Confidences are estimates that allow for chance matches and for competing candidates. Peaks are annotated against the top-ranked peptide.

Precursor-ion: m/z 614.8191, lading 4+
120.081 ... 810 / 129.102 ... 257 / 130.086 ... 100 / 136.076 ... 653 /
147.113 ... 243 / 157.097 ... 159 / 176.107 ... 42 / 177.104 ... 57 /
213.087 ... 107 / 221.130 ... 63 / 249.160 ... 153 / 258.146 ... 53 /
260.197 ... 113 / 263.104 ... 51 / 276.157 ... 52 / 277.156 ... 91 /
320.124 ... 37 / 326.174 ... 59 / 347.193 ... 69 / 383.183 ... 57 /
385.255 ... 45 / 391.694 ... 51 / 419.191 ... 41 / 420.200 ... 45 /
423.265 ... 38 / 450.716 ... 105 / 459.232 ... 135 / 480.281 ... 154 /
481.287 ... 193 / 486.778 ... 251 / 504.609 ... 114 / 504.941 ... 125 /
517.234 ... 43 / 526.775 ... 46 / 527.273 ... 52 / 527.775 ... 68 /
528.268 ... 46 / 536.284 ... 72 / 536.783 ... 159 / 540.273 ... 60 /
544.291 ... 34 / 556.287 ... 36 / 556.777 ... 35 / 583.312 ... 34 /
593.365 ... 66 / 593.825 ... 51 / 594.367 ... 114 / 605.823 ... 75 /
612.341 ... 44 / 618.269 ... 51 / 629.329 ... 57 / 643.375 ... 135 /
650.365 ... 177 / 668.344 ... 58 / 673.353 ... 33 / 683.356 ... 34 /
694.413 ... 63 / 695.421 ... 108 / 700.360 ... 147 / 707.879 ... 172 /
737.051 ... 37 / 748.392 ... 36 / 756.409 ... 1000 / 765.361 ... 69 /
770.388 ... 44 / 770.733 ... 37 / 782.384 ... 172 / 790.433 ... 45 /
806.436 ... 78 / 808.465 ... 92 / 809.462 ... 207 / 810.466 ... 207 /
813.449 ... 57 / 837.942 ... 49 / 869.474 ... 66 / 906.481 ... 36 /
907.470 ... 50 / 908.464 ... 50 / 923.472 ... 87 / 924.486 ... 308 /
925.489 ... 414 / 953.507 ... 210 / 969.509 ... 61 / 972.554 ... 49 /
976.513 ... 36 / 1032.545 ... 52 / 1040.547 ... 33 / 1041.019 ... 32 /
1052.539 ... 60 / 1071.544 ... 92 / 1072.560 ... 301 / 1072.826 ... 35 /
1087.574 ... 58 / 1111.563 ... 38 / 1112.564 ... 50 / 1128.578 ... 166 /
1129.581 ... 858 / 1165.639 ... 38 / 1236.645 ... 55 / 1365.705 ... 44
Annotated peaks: 147.113 (y1), 276.157 (y2), 347.193 (y3), 972.554 (y8), 486.778 (y8^2), 1087.574 (y9), 544.291 (y9^2), 593.825 (y10^2), 650.365 (y11^2), 707.879 (y12^2), 756.409 (y13^2), 504.609 (y13^3), 837.942 (y14^2), 770.388 (y19^3), 540.273 (b4), 668.344 (b5), 782.384 (b6), 391.694 (b6^2), 770.733 (b19^3), 129.102 (y1-H2O), 130.086 (y1-NH3), 258.146 (y2-H2O), 765.361 (b6-NH3), 383.183 (b6-NH3^2), 221.130 (a2), 326.174 (internal PDI), 120.081 (F immonium), 136.076 (Y immonium), 504.941 (y13^3 M+1)
Possible identities:
  FTKYQNYPDIVDLRNEIAEK (0.99)
Calculated mass: 2455.2383 Da; Mass error: +3.6 ppm; Intensity explained: 42%; Backbone bonds with an ion: 13 of 19; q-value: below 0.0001; Protein: Butyryl-CoA dehydrogenase (Celly_2543, F0RIL6); Measured neutral mass: 2455.247 Da; Stretches of unproven order: T2-Y4, L13-I17
Another precursor seems to contribute: VGFDNTIGYLK [z=2] - 157.097 (b2), 260.197 (y2), 419.191 (b4), 480.281 (y4), 593.365 (y5), 694.413 (y6)

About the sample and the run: The study's record names Cellulophaga lytica and Pseudosulfitobacter pseudonitzschiae. Sample conditions: material: cells from agar colonies; medium: RMAR agar (1.2% agar). Protease used: trypsin. Precursors were fragmented using HCD; instrument: Orbitrap Exploris 480.